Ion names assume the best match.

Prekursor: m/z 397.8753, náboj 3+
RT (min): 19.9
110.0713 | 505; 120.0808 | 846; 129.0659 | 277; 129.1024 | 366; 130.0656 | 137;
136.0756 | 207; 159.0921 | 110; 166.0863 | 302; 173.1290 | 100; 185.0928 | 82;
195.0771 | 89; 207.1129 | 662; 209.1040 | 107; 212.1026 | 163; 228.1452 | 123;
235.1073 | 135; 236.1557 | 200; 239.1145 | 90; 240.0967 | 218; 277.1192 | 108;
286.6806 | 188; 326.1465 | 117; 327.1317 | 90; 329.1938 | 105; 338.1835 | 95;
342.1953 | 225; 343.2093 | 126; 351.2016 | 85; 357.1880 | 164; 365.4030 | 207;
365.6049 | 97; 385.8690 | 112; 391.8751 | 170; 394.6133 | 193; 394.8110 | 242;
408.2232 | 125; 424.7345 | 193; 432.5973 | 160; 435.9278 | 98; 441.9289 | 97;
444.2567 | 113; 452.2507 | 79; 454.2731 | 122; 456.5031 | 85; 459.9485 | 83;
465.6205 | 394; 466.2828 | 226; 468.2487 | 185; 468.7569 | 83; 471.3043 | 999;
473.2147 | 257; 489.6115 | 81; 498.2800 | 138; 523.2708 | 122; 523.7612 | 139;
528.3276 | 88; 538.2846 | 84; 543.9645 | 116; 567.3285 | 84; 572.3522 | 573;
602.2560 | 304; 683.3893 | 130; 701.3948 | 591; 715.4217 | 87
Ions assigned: y4 = 471.3043 | y4++ = 236.1557 | y5 +T = 572.3522 | y5++ = 286.6806 | y6 +E = 701.3948 | y6++ = 351.2016 | y7++ +F = 424.7345 | y8++ +S = 468.2487 | y1-H2O = 129.1024 | y4-NH3 = 454.2731 | y6-H2O = 683.3893 | y6-H2O++ = 342.1953 | y9-H2O++ = 523.2708 | b2-H2O = 239.1145 | b2-NH3 = 240.0967 | b3-H2O = 326.1465 | b3-NH3 = 327.1317 | b4-H2O = 473.2147 | b5-H2O = 602.2560 | p-H2O+++ = 391.8751 | int. SF-CO = 207.1129 | int. RA = 228.1452 | int. SF = 235.1073 | int. FE = 277.1192 | immonium F = 120.0808
Best hit: QQSFETPRAK, probability 99%
PTMs: none
Calculated monoisotopic mass: 1190.6044 Da
Mass error: -0.3 ppm
Matched intensity: 55%
Bonds covered: 5 of 9
Taxon: Homo sapiens
Measured neutral mass: 1190.604 Da

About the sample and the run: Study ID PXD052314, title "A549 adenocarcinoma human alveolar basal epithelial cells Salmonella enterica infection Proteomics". Organisms in this study: Escherichia coli and Homo sapiens. Sample conditions: strain: A549; material: cells. No protease was used to prepare these peptides. Data were collected with HCD fragmentation on Orbitrap Exploris 480.